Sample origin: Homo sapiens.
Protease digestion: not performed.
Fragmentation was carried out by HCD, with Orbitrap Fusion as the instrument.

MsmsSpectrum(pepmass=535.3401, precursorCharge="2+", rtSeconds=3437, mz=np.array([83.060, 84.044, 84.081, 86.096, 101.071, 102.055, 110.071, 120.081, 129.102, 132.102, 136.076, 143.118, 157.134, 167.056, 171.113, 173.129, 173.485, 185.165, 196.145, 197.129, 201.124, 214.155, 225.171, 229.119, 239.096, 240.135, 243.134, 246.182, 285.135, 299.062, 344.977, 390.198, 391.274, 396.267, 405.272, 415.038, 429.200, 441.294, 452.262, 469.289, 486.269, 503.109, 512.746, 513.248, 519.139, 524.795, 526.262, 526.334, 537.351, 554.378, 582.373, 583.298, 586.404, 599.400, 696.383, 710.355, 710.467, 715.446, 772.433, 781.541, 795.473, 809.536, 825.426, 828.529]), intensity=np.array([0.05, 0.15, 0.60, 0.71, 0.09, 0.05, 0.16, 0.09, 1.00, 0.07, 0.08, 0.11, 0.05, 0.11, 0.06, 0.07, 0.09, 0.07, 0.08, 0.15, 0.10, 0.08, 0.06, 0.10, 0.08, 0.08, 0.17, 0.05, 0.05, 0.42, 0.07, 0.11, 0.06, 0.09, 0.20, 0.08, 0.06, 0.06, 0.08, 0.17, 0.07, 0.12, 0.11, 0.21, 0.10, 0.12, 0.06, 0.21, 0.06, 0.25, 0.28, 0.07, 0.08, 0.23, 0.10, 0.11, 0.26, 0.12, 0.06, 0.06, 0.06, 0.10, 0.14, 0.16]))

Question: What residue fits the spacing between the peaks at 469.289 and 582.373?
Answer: The spacing of 113.084 matches leucine or isoleucine (L/I), whose residue mass is 113.084.

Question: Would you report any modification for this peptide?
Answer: Nope.

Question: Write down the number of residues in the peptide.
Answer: 9 amino acid residues.

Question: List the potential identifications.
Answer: RLAQLKVEL (high, 95%); else QRIALKVEL (very low, 5%)
The fragments do not clearly separate these candidates.

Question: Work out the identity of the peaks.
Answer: y1 132.10, b4 469.29, b5 582.37, b6 710.47, b7 809.54, b7++ 405.27, y2-H2O 243.13, b4-NH3 452.26, b7-H2O++ 396.27, a4 441.29, a5 554.38, a7 781.54, precursor-H2O++ 526.33, Imm-E-H2O 84.04, Imm-K-NH3 84.08, Imm-L/I 86.10, Imm-Q 101.07, Imm-E 102.06

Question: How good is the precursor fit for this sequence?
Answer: A theoretical m/z of 535.3400 puts the error at +0.1 ppm.

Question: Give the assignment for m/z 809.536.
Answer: mz=809.536; ion=b7; description=the first 7 residues (RLAQLKV), charge 1+